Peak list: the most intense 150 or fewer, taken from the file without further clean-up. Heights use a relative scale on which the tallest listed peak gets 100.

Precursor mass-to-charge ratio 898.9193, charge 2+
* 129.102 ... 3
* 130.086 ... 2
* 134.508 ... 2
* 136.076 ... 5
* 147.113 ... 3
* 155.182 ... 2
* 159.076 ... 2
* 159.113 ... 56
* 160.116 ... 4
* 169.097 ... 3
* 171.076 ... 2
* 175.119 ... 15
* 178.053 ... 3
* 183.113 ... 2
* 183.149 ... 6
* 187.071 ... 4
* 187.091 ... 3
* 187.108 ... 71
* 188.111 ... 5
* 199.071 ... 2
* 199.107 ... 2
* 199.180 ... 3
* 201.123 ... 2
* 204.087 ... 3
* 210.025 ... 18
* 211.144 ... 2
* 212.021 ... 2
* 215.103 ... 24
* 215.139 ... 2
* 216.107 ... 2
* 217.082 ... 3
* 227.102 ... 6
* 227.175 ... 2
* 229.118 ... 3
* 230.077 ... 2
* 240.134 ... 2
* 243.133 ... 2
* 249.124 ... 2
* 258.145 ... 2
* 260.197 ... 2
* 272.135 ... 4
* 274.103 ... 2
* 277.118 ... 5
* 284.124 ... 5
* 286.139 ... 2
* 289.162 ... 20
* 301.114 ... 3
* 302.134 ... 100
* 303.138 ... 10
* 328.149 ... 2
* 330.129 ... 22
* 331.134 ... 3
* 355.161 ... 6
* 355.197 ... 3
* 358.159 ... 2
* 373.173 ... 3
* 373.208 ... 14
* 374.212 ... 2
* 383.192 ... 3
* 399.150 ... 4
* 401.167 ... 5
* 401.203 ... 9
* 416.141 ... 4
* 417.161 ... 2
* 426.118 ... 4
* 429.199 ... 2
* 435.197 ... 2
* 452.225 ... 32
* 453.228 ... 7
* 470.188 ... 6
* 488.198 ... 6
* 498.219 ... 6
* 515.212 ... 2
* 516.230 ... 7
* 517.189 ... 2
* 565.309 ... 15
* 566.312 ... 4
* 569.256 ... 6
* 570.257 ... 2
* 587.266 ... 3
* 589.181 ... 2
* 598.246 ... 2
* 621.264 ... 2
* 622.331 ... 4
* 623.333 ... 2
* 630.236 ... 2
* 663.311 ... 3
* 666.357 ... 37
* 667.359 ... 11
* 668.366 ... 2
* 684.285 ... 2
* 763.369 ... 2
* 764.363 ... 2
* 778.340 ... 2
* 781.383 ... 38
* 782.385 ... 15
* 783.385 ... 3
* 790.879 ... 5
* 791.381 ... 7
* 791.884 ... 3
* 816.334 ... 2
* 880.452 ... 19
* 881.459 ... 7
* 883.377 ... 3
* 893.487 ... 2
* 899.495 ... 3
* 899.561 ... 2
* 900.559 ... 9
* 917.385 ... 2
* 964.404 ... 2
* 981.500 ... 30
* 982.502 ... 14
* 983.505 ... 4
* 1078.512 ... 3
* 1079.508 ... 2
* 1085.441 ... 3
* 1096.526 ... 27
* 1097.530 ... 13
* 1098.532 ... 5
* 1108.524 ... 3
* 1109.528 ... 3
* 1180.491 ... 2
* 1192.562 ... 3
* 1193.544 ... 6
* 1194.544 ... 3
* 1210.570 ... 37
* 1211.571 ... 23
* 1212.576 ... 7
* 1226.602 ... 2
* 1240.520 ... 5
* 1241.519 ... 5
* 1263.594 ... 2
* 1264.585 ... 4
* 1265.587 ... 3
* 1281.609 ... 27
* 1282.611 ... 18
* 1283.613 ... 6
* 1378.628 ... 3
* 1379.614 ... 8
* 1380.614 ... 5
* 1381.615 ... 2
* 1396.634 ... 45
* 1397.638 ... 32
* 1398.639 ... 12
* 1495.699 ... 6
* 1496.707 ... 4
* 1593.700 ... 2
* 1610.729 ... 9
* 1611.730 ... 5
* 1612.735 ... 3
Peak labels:
immonium Y: 136.076
internal DA-CO: 159.076
a2+: 159.113
a2+ iso1: 160.116
b2-H2O+: 169.097
y1+: 175.119
internal TV-H2O: 183.113
internal DA: 187.071
b2+: 187.108
b2+ iso1: 188.111
internal DT-H2O: 199.071
internal TV: 201.123
internal VD: 215.103
internal TL: 215.139
internal VD iso1: 216.107
internal DT: 217.082
internal ND: 230.077
y2-NH3+: 272.135
b3-H2O+: 284.124
internal VDA: 286.139
y2+: 289.162
internal DAN: 301.114
b3+: 302.134
b3+ iso1: 303.138
internal DVD: 330.129
internal DVD iso1: 331.134
a4+: 373.208
a4+ iso1: 374.212
b4-H2O+: 383.192
internal DVDA: 401.167
b4+: 401.203
internal DAND: 416.141
internal VDVD: 429.199
y3-NH3+: 435.197
y3+: 452.225
y3+ iso1: 453.228
b5-H2O+: 498.219
b5+: 516.230
y4+: 565.309
y4+ iso1: 566.312
b6-H2O+: 569.256
b6-H2O+ iso1: 570.257
b6+: 587.266
y5+: 666.357
y5+ iso1: 667.359
y5+ iso2: 668.366
b7-NH3+: 684.285
y6-H2O+: 763.369
y6-NH3+: 764.363
y6+: 781.383
y6+ iso1: 782.385
y6+ iso2: 783.385
b8+: 816.334
y7+: 880.452
y7+ iso1: 881.459
b9+: 917.385
y8+: 981.500
y8+ iso1: 982.502
y8+ iso2: 983.505
y9-H2O+: 1078.512
y9-H2O+ iso1: 1079.508
y9+: 1096.526
y9+ iso1: 1097.530
y9+ iso2: 1098.532
y10-H2O+: 1192.562
y10-NH3+: 1193.544
y10-NH3+ iso1: 1194.544
y10+: 1210.570
y10+ iso1: 1211.571
y10+ iso2: 1212.576
y11-H2O+: 1263.594
y11-NH3+: 1264.585
y11-NH3+ iso1: 1265.587
y11+: 1281.609
y11+ iso1: 1282.611
y11+ iso2: 1283.613
y12-H2O+: 1378.628
y12-NH3+: 1379.614
y12-NH3+ iso1: 1380.614
y12-NH3+ iso2: 1381.615
y12+: 1396.634
y12+ iso1: 1397.638
y12+ iso2: 1398.639
y13+: 1495.699
y13+ iso1: 1496.707
y14-NH3+: 1593.700
y14+: 1610.729
y14+ iso1: 1611.730
y14+ iso2: 1612.735
Proposed sequence: SVDVDANDTVDTLYNR [very strong]
PTMs: none; Calculated mass: 1795.8224 Da; Error: +0.9 ppm; Share of listed intensity explained: 83%; Cleavages seen: 14 of 15; Protein: 10-formyltetrahydrofolate dehydrogenase (PLOB_00020368, A0ABN8RGF8); Residues: 179-194

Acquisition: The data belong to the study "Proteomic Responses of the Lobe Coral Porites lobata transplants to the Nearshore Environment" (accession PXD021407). The sample was obtained from Porites lobata. Recorded for this sample: material: coral fragment; extract: host S9 post-mitochondrial protein fraction, tryptic digest. The protease here was trypsin. Acquired on Q Exactive with HCD.